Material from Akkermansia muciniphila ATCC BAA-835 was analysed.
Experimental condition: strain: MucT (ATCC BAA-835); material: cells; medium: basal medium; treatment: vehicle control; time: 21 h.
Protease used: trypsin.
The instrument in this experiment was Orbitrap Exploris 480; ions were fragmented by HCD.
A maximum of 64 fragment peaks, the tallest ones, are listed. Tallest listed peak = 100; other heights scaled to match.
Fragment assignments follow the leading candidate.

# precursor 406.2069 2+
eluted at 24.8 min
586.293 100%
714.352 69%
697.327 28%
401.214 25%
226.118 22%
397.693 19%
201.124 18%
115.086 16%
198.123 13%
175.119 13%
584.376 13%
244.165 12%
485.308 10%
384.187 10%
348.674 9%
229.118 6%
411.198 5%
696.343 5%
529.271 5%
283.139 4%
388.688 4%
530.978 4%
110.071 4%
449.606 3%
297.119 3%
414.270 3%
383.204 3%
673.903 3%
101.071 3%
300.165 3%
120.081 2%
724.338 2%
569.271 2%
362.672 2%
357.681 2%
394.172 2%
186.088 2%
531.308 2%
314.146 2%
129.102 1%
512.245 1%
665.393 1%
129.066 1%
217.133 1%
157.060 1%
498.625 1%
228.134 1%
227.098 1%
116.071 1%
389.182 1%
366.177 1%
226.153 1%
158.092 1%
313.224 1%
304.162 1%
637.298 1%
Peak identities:
| m/z | ion |
|---|---|
| 175.119 | y1 +R |
| 304.162 | y2 +E |
| 401.214 | y3 +P |
| 529.271 | y4 +Q |
| 186.088 | b2 +NA |
| 283.139 | b3 +P |
| 411.198 | b4 +Q |
| 637.298 | b6 +PE |
| 383.204 | y3-H2O |
| 384.187 | y3-NH3 |
| 512.245 | y4-NH3 |
| 394.172 | b4-NH3 |
| 158.092 | a2 |
| 397.693 | prec-NH3²⁺ |
| 101.071 | immonium Q |
Ranking:
* NAPQPER (0.99)
Mods: none; Formula: C33H54N12O12; Mass error: +1.0 ppm; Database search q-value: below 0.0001; Organism: Akkermansia muciniphila; Observed mass: 810.399 Da; Order not fixed by the main ion series: N1-A2